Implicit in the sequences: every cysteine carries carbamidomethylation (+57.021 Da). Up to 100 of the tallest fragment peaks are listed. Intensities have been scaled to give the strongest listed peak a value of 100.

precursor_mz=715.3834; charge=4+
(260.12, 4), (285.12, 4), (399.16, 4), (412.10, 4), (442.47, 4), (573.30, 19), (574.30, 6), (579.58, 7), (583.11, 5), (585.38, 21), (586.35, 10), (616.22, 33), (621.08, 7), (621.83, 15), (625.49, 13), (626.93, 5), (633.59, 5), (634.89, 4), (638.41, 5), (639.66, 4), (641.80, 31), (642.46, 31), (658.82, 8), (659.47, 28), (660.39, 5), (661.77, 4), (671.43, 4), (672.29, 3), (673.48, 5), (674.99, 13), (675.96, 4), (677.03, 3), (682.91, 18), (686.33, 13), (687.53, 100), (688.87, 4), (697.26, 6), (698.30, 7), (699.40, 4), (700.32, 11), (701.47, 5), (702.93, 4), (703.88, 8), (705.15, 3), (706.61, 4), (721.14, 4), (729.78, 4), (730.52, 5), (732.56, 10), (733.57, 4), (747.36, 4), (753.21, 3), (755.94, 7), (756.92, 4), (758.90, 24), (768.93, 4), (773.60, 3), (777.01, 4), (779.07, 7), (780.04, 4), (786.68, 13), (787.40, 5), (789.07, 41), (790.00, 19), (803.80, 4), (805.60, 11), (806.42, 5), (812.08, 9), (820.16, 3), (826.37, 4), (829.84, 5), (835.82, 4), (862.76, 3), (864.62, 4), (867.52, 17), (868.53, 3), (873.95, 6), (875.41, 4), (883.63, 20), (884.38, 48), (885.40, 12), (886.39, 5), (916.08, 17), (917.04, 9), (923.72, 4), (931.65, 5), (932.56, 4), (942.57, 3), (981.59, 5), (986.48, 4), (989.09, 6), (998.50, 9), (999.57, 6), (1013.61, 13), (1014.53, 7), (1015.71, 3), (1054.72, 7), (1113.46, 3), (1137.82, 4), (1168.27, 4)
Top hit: IPGSAVLIFDVHVIDFHNPSDPVEIK
Reliability: high
Lower-ranked matches: none
Modified residues: none
Bond coverage: 14 of 25
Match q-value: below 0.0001
From protein: Peptidyl-prolyl cis-trans isomerase FKBP10 (Fkbp10, Q61576)
Residues: 357-382
Protein's organism: Mus musculus
Marked peaks: 260.12 [y2]; 585.38 [y5]; 586.35 [y5+i]; 616.22 [y16³⁺]; 625.49 [b12²⁺]; 638.41 [b7]; 641.80 [y11²⁺]; 674.99 [b13²⁺]; 700.32 [y6]; 701.47 [y6+i]; 758.90 [b21³⁺]; 787.40 [y7]; 789.07 [b15²⁺]; 805.60 [y14²⁺]; 812.08 [y21³⁺]; 867.52 [y8-NH3 or b24³⁺]; 883.63 [y24³⁺]; 884.38 [y8]; 885.40 [y8+i]; 916.08 [y25³⁺]; 998.50 [y9]; 999.57 [y9+i]; 1013.61 [b10]; 1014.53 [b10+i]

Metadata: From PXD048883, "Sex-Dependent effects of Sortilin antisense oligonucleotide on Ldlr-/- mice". The sample derives from Mus musculus. Sample details: material: aortic arch; genotype: Ldlr knockout; medium: high-fat diet; time: 15 weeks of treatment; treatment: control antisense oligonucleotide (ASO-CT). Peptides were produced with trypsin as the protease. The instrument in this experiment was Orbitrap Fusion Lumos; ions were fragmented by CID. Fragment tolerance: 0.5 m/z.